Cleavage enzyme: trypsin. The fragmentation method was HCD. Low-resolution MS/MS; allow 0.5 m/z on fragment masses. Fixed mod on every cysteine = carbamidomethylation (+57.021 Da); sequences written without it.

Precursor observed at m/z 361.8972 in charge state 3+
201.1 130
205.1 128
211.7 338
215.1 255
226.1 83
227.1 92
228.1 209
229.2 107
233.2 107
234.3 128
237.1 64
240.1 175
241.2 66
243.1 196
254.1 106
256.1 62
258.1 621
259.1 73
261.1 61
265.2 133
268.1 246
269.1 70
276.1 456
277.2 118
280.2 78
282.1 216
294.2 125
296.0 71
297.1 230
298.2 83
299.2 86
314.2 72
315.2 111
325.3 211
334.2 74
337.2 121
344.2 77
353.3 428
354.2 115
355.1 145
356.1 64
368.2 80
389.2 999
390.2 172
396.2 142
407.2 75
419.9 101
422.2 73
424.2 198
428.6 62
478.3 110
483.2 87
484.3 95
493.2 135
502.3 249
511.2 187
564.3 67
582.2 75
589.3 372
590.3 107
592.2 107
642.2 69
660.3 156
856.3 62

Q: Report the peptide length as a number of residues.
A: It contains 10 residues.

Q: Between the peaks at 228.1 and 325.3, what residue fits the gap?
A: The gap comes to 97.2. The residue that fits is proline (P), residue mass 97.1.

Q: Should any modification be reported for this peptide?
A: No, none.

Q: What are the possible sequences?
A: VKPVASILEK
Confidence: 99%

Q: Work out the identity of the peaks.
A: b2 228.1; y2 276.1; a3 297.1; b3 325.3; y3 389.2; y3 isotope 390.2; b4-NH3 407.2; b4 424.2; y8^2 428.6; y4 502.3; b6-H2O 564.3; b6 582.2; y5 589.3; y5 isotope 590.3; y6 660.3

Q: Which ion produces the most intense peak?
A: The peak at m/z 389.2 is y3: the last 3 residues (LEK), charge 1+.

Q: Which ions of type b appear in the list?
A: b2, b3, b4 and b6.

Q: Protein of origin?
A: GTP pyrophosphokinase YjbM (yjbM, O31611), residues 47 to 56.

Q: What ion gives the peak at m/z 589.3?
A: The ion at m/z 589.3 is y5, corresponding to the last 5 residues (SILEK), charge 1+.